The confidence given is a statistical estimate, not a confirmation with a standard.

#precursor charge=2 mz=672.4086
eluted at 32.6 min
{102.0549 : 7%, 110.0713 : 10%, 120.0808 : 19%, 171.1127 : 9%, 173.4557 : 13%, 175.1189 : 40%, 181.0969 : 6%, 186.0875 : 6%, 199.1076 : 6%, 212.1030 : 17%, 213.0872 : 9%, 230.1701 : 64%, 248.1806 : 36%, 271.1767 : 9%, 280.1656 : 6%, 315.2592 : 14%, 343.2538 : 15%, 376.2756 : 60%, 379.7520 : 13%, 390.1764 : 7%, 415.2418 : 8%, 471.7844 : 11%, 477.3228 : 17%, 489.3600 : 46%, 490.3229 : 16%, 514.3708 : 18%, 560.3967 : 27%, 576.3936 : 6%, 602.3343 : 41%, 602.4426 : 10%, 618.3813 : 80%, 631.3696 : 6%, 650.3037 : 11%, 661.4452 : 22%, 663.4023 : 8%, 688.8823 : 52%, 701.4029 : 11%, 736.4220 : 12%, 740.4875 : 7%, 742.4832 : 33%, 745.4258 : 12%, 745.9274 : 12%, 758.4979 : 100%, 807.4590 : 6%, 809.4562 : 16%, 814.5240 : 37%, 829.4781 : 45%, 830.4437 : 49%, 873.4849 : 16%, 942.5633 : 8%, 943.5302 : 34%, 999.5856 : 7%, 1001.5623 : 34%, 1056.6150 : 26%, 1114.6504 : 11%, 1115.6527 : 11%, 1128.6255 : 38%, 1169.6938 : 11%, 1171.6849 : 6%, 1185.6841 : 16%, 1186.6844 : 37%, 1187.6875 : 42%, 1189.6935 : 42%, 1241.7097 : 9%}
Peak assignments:
mz,ion
175.1189,y1 +R
514.3708,y4 +LLL
742.4832,y6 +VE
1001.5623,y9 +GSD
343.2538,b1 +[TMT6plex]-I
602.3343,b4 +GSD
701.4029,b5 +V
830.4437,b6 +E
943.5302,b7 +L
1056.6150,b8 +L
1169.6938,b9 +L
271.1767,y2-NH3
315.2592,a1
663.4023,prec-H2O++
102.0549,imm. E
230.1701,intact tag
Assignment: [TMT6plex]-IGSDVELLLR (confident, 99%)
Elemental formula: C57[13C]4H107N14[15N]O18
Calculated monoisotopic mass: 1342.8023 Da
Precursor mass error: +0.3 ppm
Share of listed intensity explained: 29%
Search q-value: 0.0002
From protein: Complex III assembly factor LYRM7 (LYRM7, Q5U5X0)
Protein positions: 58-67
Neutral mass: 1342.803 Da
Order not fixed by the main ion series: G2-D4

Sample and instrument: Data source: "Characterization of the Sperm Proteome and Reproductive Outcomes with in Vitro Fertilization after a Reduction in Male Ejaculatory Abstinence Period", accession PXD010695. Sample source (organism): Homo sapiens. The study asks why semen from a short ejaculatory abstinence gives better sperm quality and IVF outcomes. Normal men gave a semen sample after 3–7 days of abstinence and a second one after 1–3 hours, and sperm proteomes and protein lysine modifications were compared between the two abstinence periods. Sample details: material: sperm from semen; clinical group: normal. Digestion protease: trypsin. Fragmentation: HCD; instrument: Orbitrap Fusion.